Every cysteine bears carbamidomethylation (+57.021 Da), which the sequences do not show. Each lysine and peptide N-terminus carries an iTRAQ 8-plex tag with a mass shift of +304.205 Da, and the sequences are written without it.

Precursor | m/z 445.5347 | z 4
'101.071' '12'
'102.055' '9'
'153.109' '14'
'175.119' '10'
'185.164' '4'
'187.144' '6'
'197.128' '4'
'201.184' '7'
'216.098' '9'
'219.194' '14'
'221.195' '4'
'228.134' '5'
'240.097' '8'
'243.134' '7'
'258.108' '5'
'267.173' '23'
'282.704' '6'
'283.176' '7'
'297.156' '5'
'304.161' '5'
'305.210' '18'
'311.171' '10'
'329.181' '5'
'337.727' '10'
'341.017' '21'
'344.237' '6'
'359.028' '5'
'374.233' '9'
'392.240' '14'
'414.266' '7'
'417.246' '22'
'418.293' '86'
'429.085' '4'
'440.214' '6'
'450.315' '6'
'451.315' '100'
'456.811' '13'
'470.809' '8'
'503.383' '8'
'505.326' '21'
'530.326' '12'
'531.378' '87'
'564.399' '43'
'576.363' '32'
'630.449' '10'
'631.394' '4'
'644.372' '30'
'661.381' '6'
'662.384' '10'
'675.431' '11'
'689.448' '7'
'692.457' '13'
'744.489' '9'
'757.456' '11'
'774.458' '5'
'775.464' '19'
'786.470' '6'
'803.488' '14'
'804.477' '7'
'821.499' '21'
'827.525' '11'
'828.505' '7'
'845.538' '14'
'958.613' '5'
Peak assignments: y1 451.32 | y2 564.40 | y2^2 282.70 | y3 692.46 | y4 821.50 | b1 418.29 | b2 531.38 | b3 630.45 | b5 744.49 | b6 845.54 | b7 958.61 | y3-NH3 675.43 | y4-H2O 803.49 | y4-NH3 804.48 | b6-H2O 827.53 | a2 503.38 | int GGT 216.10 | int EQ-H2O 240.10 | int IE 243.13 | int EQ 258.11 | int GGTI 329.18 | immonium Q 101.07 | immonium E 102.06 | tag ion 305.21
Candidate sequences:
* LLVGGTIEQLK 0.99
Matched intensity: 55%; Backbone bonds with an ion: 9 of 10; Protein: T-complex protein 1 subunit zeta (PTTT1_LOCUS22562, A0A8J9X6M7); Neutral mass: 1778.110 Da; Stretches of unproven order: none

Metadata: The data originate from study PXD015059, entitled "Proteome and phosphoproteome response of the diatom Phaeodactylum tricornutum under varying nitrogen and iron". The sample analysed here came from Phaeodactylum tricornutum. Recorded for this sample: material: cells. Cleavage enzyme: trypsin. For these measurements the instrument was LTQ Orbitrap Velos.